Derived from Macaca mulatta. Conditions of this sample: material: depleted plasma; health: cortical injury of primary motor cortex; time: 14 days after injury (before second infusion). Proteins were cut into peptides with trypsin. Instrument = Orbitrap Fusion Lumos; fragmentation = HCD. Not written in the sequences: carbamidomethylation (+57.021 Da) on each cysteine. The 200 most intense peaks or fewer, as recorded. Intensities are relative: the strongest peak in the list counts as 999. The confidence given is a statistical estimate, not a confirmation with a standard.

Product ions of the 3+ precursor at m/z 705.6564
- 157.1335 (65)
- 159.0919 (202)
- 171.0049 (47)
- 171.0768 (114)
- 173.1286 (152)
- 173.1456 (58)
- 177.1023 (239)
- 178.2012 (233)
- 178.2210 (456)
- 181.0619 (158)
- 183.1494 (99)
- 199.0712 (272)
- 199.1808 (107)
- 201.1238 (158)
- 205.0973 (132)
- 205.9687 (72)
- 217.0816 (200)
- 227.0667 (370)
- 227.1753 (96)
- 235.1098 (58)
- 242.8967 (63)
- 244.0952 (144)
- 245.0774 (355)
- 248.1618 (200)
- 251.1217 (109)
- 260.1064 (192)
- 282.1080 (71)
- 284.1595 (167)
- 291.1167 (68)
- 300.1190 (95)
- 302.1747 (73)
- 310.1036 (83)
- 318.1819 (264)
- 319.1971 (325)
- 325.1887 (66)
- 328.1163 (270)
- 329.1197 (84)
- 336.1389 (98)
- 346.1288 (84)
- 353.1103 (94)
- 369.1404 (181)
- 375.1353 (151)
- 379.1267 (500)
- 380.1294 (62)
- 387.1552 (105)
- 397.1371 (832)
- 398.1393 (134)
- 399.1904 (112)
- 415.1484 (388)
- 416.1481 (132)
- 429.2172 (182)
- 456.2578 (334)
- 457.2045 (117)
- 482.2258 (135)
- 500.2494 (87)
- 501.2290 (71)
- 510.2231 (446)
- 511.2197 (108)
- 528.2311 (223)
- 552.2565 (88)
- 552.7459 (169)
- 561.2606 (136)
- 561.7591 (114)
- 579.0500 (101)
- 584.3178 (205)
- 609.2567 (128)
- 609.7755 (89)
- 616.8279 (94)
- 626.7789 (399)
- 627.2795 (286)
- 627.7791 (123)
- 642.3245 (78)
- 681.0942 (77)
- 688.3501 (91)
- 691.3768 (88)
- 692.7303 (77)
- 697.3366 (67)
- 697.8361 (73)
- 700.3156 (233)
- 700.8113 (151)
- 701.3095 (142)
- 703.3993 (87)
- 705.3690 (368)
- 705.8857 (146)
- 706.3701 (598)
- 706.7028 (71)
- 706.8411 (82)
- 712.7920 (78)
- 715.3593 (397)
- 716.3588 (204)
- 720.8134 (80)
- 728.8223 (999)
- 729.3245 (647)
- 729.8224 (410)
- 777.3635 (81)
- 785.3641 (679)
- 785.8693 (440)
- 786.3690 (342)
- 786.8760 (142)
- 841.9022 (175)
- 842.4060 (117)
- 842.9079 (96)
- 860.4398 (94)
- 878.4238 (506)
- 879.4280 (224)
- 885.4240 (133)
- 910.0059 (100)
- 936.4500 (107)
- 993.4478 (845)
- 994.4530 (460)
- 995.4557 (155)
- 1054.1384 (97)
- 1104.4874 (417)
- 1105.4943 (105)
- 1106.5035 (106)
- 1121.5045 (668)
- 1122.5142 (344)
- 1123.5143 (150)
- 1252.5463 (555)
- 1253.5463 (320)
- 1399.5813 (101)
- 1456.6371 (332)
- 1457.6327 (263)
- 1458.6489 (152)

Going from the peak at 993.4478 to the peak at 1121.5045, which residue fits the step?
The observed gap, 128.0567, agrees with the residue mass of glutamine (Q), 128.0586.

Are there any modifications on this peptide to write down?
No, none to report.

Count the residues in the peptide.
Length: 18 residues.

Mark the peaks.
ion	m/z
y2 +TK	248.1618
y3 +A	319.1971
y4 +H	456.2578
y5 +Q	584.3178
y6 +M	715.3593
y7 +Y	878.4238
y8 +D	993.4478
y9 +Q	1121.5045
y9^2	561.2606
y10 +M	1252.5463
y10^2	626.7789
y11^2 +F	700.3156
y12 +G	1456.6371
y12^2	728.8223
y13^2 +L	785.3641
y14^2 +L	841.9022
y15^2 +S	885.4240
b2 +ED	245.0774
b3 +T	346.1288
y3-17	302.1747
y9-18^2	552.2565
y9-17^2	552.7459
b2-18	227.0667
b3-18	328.1163
b4-18	415.1484
b5-18	528.2311
a2	217.0816
internal-SL-28	173.1286
internal-GF-28	177.1023
internal-LL-28	199.1808
internal-SL	201.1238
internal-GF	205.0973
internal-LL	227.1753
internal-QD	244.0952
internal-MQ	260.1064
internal-LGF	318.1819
internal-GFM	336.1389
internal-MQD	375.1353
b3-18 13C	329.1197
b4-18 13C	416.1481
y9^2 13C	561.7591
y10^2 13C	627.2795
y10^2 13C2	627.7791
y11^2 13C	700.8113
y11^2 13C2	701.3095
y6 13C	716.3588
y12^2 13C	729.3245
y12^2 13C2	729.8224
y13^2 13C	785.8693
y13^2 13C2	786.3690
y13^2 13C3	786.8760
y14^2 13C	842.4060
y14^2 13C2	842.9079
y7 13C	879.4280
y8 13C	994.4530
y8 13C2	995.4557
y9 13C	1122.5142
y9 13C2	1123.5143
y10 13C	1253.5463
y12 13C	1457.6327

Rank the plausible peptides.
EDTSLLGFMQDYMQHATK (confident, 99%)